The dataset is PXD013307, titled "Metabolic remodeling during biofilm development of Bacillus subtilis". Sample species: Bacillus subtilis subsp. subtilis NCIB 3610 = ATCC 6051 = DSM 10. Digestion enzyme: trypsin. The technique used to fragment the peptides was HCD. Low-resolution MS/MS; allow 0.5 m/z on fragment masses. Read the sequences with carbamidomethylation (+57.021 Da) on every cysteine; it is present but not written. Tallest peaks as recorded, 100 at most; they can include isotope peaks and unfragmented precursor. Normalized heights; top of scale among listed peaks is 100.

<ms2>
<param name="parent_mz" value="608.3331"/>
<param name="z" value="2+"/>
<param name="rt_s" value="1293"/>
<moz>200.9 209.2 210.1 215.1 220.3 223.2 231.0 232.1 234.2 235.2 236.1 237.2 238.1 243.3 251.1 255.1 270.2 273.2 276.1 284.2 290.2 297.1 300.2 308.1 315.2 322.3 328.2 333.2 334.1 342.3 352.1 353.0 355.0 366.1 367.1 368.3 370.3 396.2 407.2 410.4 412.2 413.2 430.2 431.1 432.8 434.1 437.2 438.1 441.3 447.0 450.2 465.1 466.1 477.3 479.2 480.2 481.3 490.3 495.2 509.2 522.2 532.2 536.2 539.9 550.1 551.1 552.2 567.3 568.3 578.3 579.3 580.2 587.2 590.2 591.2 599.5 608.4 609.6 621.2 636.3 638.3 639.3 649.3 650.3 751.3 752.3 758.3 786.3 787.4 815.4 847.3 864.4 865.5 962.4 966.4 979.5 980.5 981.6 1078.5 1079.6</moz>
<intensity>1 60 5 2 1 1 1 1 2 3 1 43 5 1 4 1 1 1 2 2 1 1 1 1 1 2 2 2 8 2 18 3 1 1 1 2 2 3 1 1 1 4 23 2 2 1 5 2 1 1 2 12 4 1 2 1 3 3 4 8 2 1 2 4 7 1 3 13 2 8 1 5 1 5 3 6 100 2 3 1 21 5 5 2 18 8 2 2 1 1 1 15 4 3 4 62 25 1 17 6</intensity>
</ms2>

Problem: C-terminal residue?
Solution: Arginine, R.

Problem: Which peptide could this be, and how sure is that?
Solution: HVDIIAHPTGR
Confidence: 0.99

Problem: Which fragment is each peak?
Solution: 209.2 [a2], 215.1 [y2-NH3], 232.1 [y2], 237.2 [b2], 315.2 [y3-H2O], 333.2 [y3], 334.1 [b3-H2O], 352.1 [b3], 353.0 [b3+i], 413.2 [y4-NH3], 430.2 [y4], 431.1 [y4+i], 437.2 [a4], 465.1 [b4], 466.1 [b4+i], 567.3 [y5], 568.3 [y5+i], 578.3 [b5], 579.3 [b5+i], 599.5 [precursor-H2O²⁺], 621.2 [y6-NH3], 638.3 [y6], 639.3 [y6+i], 649.3 [b6], 650.3 [b6+i], 751.3 [y7], 752.3 [y7+i], 786.3 [b7], 787.4 [b7+i], 864.4 [y8], 962.4 [y9-NH3], 966.4 [b9-H2O], 979.5 [y9], 980.5 [y9+i], 1078.5 [y10], 1079.6 [y10+i]

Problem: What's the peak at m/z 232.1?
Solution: mz=232.1; ion=y2; description=the last 2 residues (GR), charge 1+

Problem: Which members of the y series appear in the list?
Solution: y2, y3, y4, y5, y6, y7, y8, y9 and y10.

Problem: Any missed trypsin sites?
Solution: No.